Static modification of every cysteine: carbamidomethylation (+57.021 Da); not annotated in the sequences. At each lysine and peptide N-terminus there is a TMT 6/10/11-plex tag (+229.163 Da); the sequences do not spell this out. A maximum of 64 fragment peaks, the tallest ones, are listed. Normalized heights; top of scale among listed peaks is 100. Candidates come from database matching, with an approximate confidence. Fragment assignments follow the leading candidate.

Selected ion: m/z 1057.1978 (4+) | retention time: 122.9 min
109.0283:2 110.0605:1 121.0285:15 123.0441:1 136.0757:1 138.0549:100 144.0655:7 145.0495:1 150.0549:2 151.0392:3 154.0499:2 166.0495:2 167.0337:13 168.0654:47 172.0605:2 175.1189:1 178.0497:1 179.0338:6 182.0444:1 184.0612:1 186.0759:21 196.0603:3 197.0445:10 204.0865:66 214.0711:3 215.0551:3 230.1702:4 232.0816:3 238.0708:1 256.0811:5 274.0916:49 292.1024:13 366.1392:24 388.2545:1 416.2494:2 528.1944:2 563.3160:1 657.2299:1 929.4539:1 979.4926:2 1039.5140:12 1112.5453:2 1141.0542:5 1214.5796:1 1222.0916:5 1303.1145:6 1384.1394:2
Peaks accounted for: y1 175.1189, b1 416.2494, b2 563.3160, a1 388.2545, oxonium HexNAc fragment 138.0549, oxonium HexNAc fragment 144.0655, oxonium HexNAc-2H2O 168.0654, oxonium HexNAc-H2O 186.0759, oxonium HexNAc 204.0865, oxonium NeuAc-H2O 274.0916, oxonium NeuAc 292.1024, oxonium HexHexNAc 366.1392, oxonium Hex2HexNAc 528.1944, oxonium HexHexNAcNeuAc 657.2299, Y1²⁺ 1039.5140, Y1+Fuc²⁺ 1112.5453, Y2²⁺ 1141.0542, Y3²⁺ 1222.0916, Y4²⁺ 1303.1145, Y5²⁺ 1384.1394, cleaved tag 230.1702
Interpretation: WFTSGLASN[Glycan:HexNAc4Hex5Fuc1NeuAc2]SSWFR, fairly high, 90%
Monoisotopic mass: 4224.7618 Da
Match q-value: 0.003
Precursor neutral mass: 4224.762 Da
Order taken from the database: T3-F13

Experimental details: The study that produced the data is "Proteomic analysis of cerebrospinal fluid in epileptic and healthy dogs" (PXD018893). The biological source of the sample is Canis lupus familiaris. The sample: material: cerebrospinal fluid. Protease used: trypsin. The experiment used Q Exactive Plus as its mass spectrometer.